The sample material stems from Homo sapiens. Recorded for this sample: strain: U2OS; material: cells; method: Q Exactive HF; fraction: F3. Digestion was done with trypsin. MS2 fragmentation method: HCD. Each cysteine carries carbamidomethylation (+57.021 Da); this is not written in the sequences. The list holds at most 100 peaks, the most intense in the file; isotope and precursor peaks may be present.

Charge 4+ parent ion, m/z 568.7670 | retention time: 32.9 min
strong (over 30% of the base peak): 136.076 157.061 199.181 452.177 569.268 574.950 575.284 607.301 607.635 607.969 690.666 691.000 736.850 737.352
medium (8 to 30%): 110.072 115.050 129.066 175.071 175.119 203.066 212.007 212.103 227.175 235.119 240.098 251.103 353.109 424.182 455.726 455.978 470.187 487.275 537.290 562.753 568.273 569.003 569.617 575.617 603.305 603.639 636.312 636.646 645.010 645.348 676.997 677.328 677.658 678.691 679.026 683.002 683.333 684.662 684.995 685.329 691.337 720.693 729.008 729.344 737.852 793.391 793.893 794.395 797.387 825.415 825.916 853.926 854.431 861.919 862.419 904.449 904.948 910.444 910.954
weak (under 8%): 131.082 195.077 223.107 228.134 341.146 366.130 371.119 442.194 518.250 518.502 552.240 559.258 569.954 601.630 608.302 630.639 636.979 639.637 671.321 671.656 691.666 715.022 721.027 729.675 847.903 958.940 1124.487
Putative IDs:
1) SDYSPHISCHDELLRGTER - 99%
Formula: C94H146N30O34S
Precursor error: +2.2 ppm
Protein: Zinc finger protein 318 (ZNF318, Q5VUA4)
Residues: 234-252
Residues the ladder does not order: S8-D11, E12-L14, R15-E18
Peak labels: imm. H 110.07, imm. Y 136.08, a2 175.07, y1 175.12, b2 203.07, y4-NH3++ 223.11, b3 366.13, y8++ 487.28, y17++++ 518.25, y17++++ iso1 518.50, b14+++ 552.24, y14+++ 574.95, y14+++ iso1 575.28, y14+++ iso2 575.62, y15+++ 607.30, y15+++ iso1 607.64, y15+++ iso2 607.97, y15+++ iso3 608.30, y16+++ 636.31, y16+++ iso1 636.65, y16+++ iso2 636.98, y17+++ 690.67, y17+++ iso1 691.00, y17+++ iso2 691.34, y17+++ iso3 691.67, y18+++ 729.01, y18+++ iso1 729.34, y18+++ iso2 729.68, y12++ 736.85, y12++ iso1 737.35, y12++ iso2 737.85, y13++ 793.39, y13++ iso1 793.89, y13++ iso2 794.40, y14++ 861.92, y14++ iso1 862.42, y15++ 910.44